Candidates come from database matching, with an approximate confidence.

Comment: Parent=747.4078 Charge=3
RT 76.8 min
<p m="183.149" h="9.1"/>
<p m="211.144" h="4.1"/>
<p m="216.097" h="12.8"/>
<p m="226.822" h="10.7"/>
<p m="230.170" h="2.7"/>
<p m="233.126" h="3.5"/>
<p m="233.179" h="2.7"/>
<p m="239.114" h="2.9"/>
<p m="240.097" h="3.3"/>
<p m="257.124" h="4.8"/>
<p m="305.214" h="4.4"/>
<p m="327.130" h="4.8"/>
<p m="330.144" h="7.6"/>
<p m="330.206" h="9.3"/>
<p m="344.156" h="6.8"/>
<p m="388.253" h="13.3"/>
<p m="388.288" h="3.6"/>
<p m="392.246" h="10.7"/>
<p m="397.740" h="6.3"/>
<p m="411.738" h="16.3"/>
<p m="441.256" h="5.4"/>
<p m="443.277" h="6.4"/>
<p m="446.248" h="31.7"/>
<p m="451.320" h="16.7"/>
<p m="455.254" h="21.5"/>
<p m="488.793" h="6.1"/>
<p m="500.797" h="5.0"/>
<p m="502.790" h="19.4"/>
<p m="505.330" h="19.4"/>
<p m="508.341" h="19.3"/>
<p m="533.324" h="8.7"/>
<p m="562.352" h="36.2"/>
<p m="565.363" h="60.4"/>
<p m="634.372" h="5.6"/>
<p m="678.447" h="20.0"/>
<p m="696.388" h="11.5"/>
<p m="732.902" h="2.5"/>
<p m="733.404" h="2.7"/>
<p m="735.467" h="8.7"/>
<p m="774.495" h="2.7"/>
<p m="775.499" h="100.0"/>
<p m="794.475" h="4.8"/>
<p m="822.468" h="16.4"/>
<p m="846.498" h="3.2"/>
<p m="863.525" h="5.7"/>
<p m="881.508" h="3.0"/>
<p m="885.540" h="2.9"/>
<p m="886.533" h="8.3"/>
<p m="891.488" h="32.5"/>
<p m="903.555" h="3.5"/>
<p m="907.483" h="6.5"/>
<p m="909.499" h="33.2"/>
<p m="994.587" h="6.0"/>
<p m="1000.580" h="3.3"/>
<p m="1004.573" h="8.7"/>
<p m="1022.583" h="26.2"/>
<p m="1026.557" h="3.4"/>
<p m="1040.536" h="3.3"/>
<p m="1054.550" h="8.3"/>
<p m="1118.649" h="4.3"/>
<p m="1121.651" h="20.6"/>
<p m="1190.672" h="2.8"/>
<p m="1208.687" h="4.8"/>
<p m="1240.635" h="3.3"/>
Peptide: [TMTpro]-LDYPNFWHQGNLK[TMTpro]
How sure: fairly confident
Mass error: -0.9 ppm; Bonds covered: 9 of 12; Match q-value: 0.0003; Observed mass: 2239.202 Da; Residues the ladder does not order: L1-D2, P4-N5, N11-L12
Marked peaks:
| m/z | ion |
|---|---|
| 451.320 | y1 |
| 678.447 | y3 |
| 735.467 | y4 |
| 863.525 | y5 |
| 1000.580 | y6 |
| 500.797 | y6(2+) |
| 533.324 | b2 |
| 696.388 | b3 |
| 907.483 | b5 |
| 1054.550 | b6 |
| 1240.635 | b7 |
| 846.498 | y5-17 |
| 505.330 | a2 |
| 1026.557 | a6 |
| 305.214 | intact tag |
Another precursor seems to contribute: [TMTpro]-SIGPYSLVSQQPLGGK[TMTpro] [z=3] - y2 508.341, b3 562.352, y3 565.363, y5 775.499, b5 822.468, y6 903.555, b6 909.499, b7 1022.583, y8 1118.649, b8 1121.651, b9 1208.687

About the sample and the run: Cleaved with trypsin. Measurements were performed with Orbitrap Fusion Lumos as the instrument.